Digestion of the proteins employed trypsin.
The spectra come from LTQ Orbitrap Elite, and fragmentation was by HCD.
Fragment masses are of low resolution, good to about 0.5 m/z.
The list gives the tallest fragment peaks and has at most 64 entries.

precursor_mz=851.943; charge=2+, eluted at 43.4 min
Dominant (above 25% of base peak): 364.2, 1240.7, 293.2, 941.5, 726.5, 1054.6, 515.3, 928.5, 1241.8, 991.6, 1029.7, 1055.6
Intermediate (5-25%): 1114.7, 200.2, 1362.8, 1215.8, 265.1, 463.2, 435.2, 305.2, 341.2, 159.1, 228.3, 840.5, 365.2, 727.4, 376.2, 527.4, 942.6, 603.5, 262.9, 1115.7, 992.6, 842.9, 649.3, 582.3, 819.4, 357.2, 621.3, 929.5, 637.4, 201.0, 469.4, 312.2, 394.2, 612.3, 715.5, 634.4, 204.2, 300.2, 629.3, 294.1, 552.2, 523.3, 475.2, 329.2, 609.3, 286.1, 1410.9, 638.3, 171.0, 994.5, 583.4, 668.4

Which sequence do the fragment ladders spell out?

The precursor appears at m/z 851.943 with charge 2+; its neutral mass is 1701.871 Da.

The y-ion series, read from the C-terminus, with a start of 19.018 (water plus a proton):
y2 204.2: +185.2 = a mass that would fit A + N, or G + K/Q
y3 305.2: +101.0 = T
y5 515.3: +210.1 = a mass that would fit L/I + P
y6 629.3: +114.0 = N
y7 726.5: +97.2 = P
y8 840.5: +114.0 = N
y9 941.5: +101.0 = T
y10 1054.6: +113.1 = L/I
y11 1240.7: +186.1 = W
y13 1410.9: +170.2 = a mass that would fit A + V, or G + L/I
How far from the last y ion to MH+? 292.0 = a mass that would fit E + Y

Series: b; read from: N-terminus; start: a proton (1.007):
b2 293.2: +292.2 = a mass that would fit E + Y
b3 364.2: +71.0 = A
b4 463.2: +99.0 = V
b5 649.3: +186.1 = W

Partial sequence: [292.2]AVWLTNPN[210.1]T[185.2]. L = Leu or Ile.

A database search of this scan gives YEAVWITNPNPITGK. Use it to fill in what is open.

292.2 = YE (calculated 292.106)
210.1 = PI (calculated 210.137)
185.2 = GK (calculated 185.116)
Its calculated mass is 1701.873 Da, and the precursor gives 1701.871.

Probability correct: 99%
Fragment assignments: y(2) at 204.2, y(3) at 305.2, y(5) at 515.3, y(6) at 629.3, y(7) at 726.5, y(8) at 840.5, y(9) at 941.5, y(10) at 1054.6, y(11) at 1240.7, y(13) at 1410.9, b(2) at 293.2, b(3) at 364.2, b(4) at 463.2, b(5) at 649.3, y(6)-NH3 at 612.3, a(2) at 265.1, a(4) at 435.2, a(5) at 621.3, precursor-H2O(2+) at 842.9, imm(W) at 159.1, b(3) isotope at 365.2, y(7) isotope at 727.4, y(9) isotope at 942.6, y(10) isotope at 1055.6, y(11) isotope at 1241.8